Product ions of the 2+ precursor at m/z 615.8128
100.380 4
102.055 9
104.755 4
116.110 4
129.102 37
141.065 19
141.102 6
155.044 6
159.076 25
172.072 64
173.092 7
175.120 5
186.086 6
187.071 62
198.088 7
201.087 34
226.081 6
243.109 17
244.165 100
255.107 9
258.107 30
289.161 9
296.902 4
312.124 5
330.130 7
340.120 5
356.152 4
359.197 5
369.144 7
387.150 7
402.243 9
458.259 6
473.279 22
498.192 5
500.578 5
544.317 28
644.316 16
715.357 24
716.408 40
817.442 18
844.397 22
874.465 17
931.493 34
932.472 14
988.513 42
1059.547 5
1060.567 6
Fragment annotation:
- 175.120: y_1 +R
- 289.161: y_2 +N
- 402.243: y_3 +L
- 473.279: y_4 +A
- 544.317: y_5 +A
- 716.408: y_7 +TA
- 817.442: y_8 +T
- 874.465: y_9 +G
- 931.493: y_10 +G
- 988.513: y_11 +G
- 1059.547: y_12 +A
- 172.072: b_2 +GN
- 243.109: b_3 +A
- 155.044: b_2-NH3
- 226.081: b_3-NH3
- 340.120: b_5-NH3
- 498.192: b_7-NH3
- 186.086: int AGG
Candidates, best first:
1) GNAGGGTTAAALNR (99%)
Elemental formula: C48H83N19O19 | Error: -0.2 ppm | Explained intensity: 41% | Backbone bonds with an ion: 11 of 13 | Source protein: SWIRM domain-containing protein (TGGT1_286920, S7UP96) | Measured neutral mass: 1229.611 Da | Residues the ladder does not order: G1-N2, T8-A9
Another precursor seems to contribute: GEAEEAGEVDPK/2 at m/z 615.78, with b_2 187.071, y_2 244.165, b_3 258.107, b_4 387.150, y_4 458.259, y_7 715.357, y_8 844.397

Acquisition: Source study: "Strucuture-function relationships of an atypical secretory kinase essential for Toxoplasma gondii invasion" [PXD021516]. This one is from Toxoplasma gondii GT1. Digested with trypsin. The instrument was Q Exactive Plus.